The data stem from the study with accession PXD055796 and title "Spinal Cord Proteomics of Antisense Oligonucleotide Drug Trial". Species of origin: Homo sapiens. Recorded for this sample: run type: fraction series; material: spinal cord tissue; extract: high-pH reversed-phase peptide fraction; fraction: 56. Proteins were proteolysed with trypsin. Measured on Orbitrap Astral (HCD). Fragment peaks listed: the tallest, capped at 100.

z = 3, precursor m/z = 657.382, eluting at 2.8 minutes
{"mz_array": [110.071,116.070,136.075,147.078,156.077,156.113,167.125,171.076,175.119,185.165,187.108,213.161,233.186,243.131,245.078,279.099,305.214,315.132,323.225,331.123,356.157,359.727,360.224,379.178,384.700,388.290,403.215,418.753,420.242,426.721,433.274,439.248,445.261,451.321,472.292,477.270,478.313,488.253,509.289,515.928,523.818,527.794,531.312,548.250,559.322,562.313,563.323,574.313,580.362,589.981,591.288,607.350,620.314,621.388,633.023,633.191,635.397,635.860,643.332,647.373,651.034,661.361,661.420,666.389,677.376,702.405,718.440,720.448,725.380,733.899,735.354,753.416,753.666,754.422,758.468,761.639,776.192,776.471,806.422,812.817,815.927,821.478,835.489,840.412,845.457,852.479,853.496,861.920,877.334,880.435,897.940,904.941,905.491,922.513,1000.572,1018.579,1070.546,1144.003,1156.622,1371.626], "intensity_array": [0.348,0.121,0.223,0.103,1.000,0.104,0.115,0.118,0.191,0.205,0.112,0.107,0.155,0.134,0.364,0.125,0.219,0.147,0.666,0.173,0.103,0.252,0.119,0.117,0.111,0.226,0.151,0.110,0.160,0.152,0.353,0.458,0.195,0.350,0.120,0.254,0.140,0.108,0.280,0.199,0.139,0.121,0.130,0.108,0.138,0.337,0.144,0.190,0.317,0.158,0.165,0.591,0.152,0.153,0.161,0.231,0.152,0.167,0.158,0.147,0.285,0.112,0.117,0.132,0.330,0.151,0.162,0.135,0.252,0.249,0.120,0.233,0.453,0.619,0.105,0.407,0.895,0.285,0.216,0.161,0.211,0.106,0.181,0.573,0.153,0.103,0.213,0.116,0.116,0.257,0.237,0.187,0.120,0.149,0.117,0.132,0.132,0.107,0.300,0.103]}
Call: LVK(tmtpro)EDEVVSSEK(tmtpro) (more likely than not)
Peaks accounted for: {"451.321": "y(1)", "580.362": "y(2)", "754.422": "y(4)", "853.496": "y(5)", "213.161": "b(2)", "445.261": "b(5)++", "1018.579": "b(6)", "559.322": "b(7)++", "835.489": "y(5)-H2O", "1000.572": "b(6)-H2O", "185.165": "a(2)", "305.214": "cleaved tag"}